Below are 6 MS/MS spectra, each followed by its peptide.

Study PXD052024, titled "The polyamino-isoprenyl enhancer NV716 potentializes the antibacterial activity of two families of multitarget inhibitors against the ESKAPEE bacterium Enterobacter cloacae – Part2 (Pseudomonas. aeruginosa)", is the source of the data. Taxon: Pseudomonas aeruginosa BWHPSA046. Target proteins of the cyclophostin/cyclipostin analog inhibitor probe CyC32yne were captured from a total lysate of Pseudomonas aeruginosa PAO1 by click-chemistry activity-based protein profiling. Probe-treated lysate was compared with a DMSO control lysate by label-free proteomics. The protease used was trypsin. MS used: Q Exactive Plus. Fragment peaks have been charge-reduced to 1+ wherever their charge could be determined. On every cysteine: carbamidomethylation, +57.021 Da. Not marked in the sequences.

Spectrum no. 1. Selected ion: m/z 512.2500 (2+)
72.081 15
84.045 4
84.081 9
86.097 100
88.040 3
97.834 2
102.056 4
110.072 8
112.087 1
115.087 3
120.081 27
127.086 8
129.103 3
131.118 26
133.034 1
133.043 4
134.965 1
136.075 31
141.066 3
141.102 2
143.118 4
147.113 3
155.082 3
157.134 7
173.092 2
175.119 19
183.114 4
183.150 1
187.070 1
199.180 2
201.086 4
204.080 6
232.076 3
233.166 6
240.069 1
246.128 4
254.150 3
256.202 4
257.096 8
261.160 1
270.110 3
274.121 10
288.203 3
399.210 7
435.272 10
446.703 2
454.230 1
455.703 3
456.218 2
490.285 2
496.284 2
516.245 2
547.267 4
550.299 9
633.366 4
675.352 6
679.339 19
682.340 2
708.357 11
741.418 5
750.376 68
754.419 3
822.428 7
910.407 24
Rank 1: LCAEDFIR
Est. probability: 0.99
Bond coverage: 7 of 7 | Protein's organism: Pseudomonas aeruginosa | Measured neutral mass: 1022.485 Da
Fragment matches:
72.081 15 none
84.045 4 imm(E-H2O)
84.081 9 none
86.097 100 imm(L/I)
88.040 3 imm(D)
97.834 2 none
102.056 4 imm(E)
110.072 8 none
112.087 1 imm(R-NH3)
115.087 3 none
120.081 27 imm(F)
127.086 8 none
129.103 3 none
131.118 26 none
133.034 1 none
133.043 4 imm(C(cam))
134.965 1 none
136.075 31 none
141.066 3 none
141.102 2 none
143.118 4 none
147.113 3 none
155.082 3 none
157.134 7 none
173.092 2 int. AE-CO
175.119 19 y1
183.114 4 none
183.150 1 none
187.070 1 none
199.180 2 none
201.086 4 int. AE
204.080 6 int. CA-CO
232.076 3 int. CA
233.166 6 int. FI-CO
240.069 1 none
246.128 4 a2
254.150 3 none
256.202 4 none
257.096 8 none
261.160 1 int. FI
270.110 3 none
274.121 10 b2
288.203 3 y2
399.210 7 none
435.272 10 y3
446.703 2 y7-H2O^2+
454.230 1 none
455.703 3 y7^2+
456.218 2 none
490.285 2 none
496.284 2 none
516.245 2 none
547.267 4 none
550.299 9 y4
633.366 4 none
675.352 6 none
679.339 19 y5
682.340 2 none
708.357 11 none
741.418 5 none
750.376 68 y6
754.419 3 none
822.428 7 none
910.407 24 y7

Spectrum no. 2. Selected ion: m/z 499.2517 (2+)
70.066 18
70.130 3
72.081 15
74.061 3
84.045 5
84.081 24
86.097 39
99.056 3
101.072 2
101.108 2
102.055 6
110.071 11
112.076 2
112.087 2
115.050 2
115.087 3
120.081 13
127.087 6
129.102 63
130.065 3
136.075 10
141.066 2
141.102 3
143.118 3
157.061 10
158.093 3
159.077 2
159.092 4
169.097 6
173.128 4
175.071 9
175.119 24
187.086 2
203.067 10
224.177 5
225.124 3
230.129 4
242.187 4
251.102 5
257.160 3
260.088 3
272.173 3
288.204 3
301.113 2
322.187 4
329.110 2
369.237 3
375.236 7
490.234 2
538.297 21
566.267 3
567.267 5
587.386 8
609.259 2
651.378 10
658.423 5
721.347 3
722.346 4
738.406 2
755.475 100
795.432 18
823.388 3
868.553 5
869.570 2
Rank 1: SDGSLYSIR
Est. probability: 0.99
Bond coverage: 7 of 8 | Protein's organism: Pseudomonas aeruginosa | Measured neutral mass: 996.489 Da
Fragment matches:
70.066 18 none
70.130 3 none
72.081 15 none
74.061 3 none
84.045 5 none
84.081 24 none
86.097 39 imm(L/I)
99.056 3 none
101.072 2 none
101.108 2 none
102.055 6 none
110.071 11 none
112.076 2 none
112.087 2 imm(R-NH3)
115.050 2 none
115.087 3 none
120.081 13 none
127.087 6 none
129.102 63 none
130.065 3 none
136.075 10 imm(Y)
141.066 2 none
141.102 3 none
143.118 3 none
157.061 10 none
158.093 3 y1-NH3
159.077 2 none
159.092 4 none
169.097 6 none
173.128 4 none
175.071 9 a2
175.119 24 y1
187.086 2 none
203.067 10 b2
224.177 5 none
225.124 3 none
230.129 4 none
242.187 4 none
251.102 5 none
257.160 3 none
260.088 3 b3
272.173 3 none
288.204 3 y2
301.113 2 none
322.187 4 none
329.110 2 b4-H2O
369.237 3 none
375.236 7 y3
490.234 2 none
538.297 21 y4
566.267 3 none
567.267 5 none
587.386 8 none
609.259 2 none
651.378 10 y5
658.423 5 none
721.347 3 none
722.346 4 none
738.406 2 y6
755.475 100 none
795.432 18 y7
823.388 3 b8
868.553 5 none
869.570 2 none

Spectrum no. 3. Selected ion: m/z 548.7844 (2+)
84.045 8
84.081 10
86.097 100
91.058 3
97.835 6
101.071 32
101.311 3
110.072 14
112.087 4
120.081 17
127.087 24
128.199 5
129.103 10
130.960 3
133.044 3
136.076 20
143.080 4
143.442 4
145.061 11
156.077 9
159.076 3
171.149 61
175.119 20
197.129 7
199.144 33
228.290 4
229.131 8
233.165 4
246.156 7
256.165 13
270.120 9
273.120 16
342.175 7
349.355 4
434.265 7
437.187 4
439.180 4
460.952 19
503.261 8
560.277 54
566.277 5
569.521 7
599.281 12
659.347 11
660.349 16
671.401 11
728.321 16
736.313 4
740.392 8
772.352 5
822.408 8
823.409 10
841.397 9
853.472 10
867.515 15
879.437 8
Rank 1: AALLESSYSR
Est. probability: 0.98
Bond coverage: 5 of 9 | Measured neutral mass: 1095.554 Da
Fragment matches:
84.045 8 imm(E-H2O)
84.081 10 none
86.097 100 imm(L/I)
91.058 3 none
97.835 6 none
101.071 32 none
101.311 3 none
110.072 14 none
112.087 4 imm(R-NH3)
120.081 17 none
127.087 24 none
128.199 5 none
129.103 10 none
130.960 3 none
133.044 3 none
136.076 20 imm(Y)
143.080 4 b2
143.442 4 none
145.061 11 none
156.077 9 none
159.076 3 none
171.149 61 none
175.119 20 y1
197.129 7 none
199.144 33 none
228.290 4 none
229.131 8 none
233.165 4 none
246.156 7 none
256.165 13 b3
270.120 9 none
273.120 16 none
342.175 7 none
349.355 4 none
434.265 7 none
437.187 4 none
439.180 4 none
460.952 19 none
503.261 8 none
560.277 54 none
566.277 5 none
569.521 7 none
599.281 12 y5
659.347 11 none
660.349 16 none
671.401 11 none
728.321 16 y6
736.313 4 none
740.392 8 none
772.352 5 none
822.408 8 none
823.409 10 y7-H2O
841.397 9 y7
853.472 10 none
867.515 15 none
879.437 8 none

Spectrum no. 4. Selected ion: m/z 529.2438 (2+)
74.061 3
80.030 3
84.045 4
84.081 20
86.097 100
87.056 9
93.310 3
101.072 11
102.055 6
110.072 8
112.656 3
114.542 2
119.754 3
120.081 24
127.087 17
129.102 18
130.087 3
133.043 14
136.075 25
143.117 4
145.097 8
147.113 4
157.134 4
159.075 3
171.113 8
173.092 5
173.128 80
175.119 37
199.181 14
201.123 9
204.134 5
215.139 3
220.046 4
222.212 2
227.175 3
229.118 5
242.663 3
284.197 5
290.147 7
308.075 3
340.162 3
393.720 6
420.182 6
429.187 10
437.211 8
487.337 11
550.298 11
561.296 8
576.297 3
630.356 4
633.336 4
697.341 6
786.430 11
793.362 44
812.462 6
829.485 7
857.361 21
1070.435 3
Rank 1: SICM[+15.9949]LFDR
Est. probability: 0.99
Bond coverage: 6 of 7 | Protein's organism: Pseudomonas aeruginosa | Measured neutral mass: 1056.473 Da
Fragment matches:
74.061 3 none
80.030 3 none
84.045 4 none
84.081 20 none
86.097 100 imm(L/I)
87.056 9 none
93.310 3 none
101.072 11 none
102.055 6 none
110.072 8 none
112.656 3 none
114.542 2 none
119.754 3 none
120.081 24 imm(F)
127.087 17 none
129.102 18 none
130.087 3 none
133.043 14 imm(C(cam))
136.075 25 none
143.117 4 none
145.097 8 none
147.113 4 none
157.134 4 none
159.075 3 none
171.113 8 none
173.092 5 none
173.128 80 a2
175.119 37 y1
199.181 14 none
201.123 9 b2
204.134 5 none
215.139 3 none
220.046 4 none
222.212 2 none
227.175 3 none
229.118 5 none
242.663 3 none
284.197 5 none
290.147 7 y2
308.075 3 int. CM[+15.9949]
340.162 3 y5-H2O^2+
393.720 6 none
420.182 6 y3-NH3
429.187 10 y6^2+
437.211 8 y3
487.337 11 none
550.298 11 y4
561.296 8 none
576.297 3 none
630.356 4 none
633.336 4 y5-CH4SO
697.341 6 y5
786.430 11 none
793.362 44 y6-CH4SO
812.462 6 none
829.485 7 none
857.361 21 y6
1070.435 3 none

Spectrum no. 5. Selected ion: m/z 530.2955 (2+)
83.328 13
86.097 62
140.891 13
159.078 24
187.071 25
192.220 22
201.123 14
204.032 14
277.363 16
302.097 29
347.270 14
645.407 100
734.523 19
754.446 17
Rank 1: GEDIPLLFR
Est. probability: 0.90
Bond coverage: 3 of 8 | Protein's organism: Pseudomonas aeruginosa | Measured neutral mass: 1058.576 Da
Fragment matches:
83.328 13 none
86.097 62 imm(L/I)
140.891 13 none
159.078 24 a2
187.071 25 b2
192.220 22 none
201.123 14 none
204.032 14 none
277.363 16 none
302.097 29 b3
347.270 14 none
645.407 100 y5
734.523 19 none
754.446 17 none

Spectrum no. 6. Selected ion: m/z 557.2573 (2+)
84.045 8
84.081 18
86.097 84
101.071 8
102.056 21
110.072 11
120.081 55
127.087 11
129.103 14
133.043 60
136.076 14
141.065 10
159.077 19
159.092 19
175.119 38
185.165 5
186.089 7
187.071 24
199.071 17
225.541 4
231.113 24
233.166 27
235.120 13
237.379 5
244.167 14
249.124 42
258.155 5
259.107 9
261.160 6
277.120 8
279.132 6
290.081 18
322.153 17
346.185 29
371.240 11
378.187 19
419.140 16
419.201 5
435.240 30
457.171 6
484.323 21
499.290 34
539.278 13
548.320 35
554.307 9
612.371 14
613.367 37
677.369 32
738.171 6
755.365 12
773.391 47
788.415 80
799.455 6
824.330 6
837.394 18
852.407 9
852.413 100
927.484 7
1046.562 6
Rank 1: EFCELIM[+15.9949]R
Est. probability: 0.99
Bond coverage: 6 of 7 | Measured neutral mass: 1112.500 Da
Fragment matches:
84.045 8 imm(E-H2O)
84.081 18 none
86.097 84 imm(L/I)
101.071 8 none
102.056 21 a1
110.072 11 none
120.081 55 imm(F)
127.087 11 none
129.103 14 none
133.043 60 imm(C(cam))
136.076 14 none
141.065 10 none
159.077 19 none
159.092 19 none
175.119 38 y1
185.165 5 none
186.089 7 none
187.071 24 none
199.071 17 none
225.541 4 none
231.113 24 none
233.166 27 none
235.120 13 none
237.379 5 none
244.167 14 none
249.124 42 a2
258.155 5 y2-CH4SO
259.107 9 b2-H2O
261.160 6 none
277.120 8 b2
279.132 6 none
290.081 18 none
322.153 17 y2
346.185 29 none
371.240 11 y3-CH4SO
378.187 19 none
419.140 16 b3-H2O
419.201 5 y6^2+
435.240 30 y3
457.171 6 none
484.323 21 y4-CH4SO
499.290 34 none
539.278 13 none
548.320 35 y4
554.307 9 none
612.371 14 none
613.367 37 y5-CH4SO
677.369 32 y5
738.171 6 none
755.365 12 none
773.391 47 none
788.415 80 none
799.455 6 none
824.330 6 none
837.394 18 y6
852.407 9 none
852.413 100 none
927.484 7 none
1046.562 6 none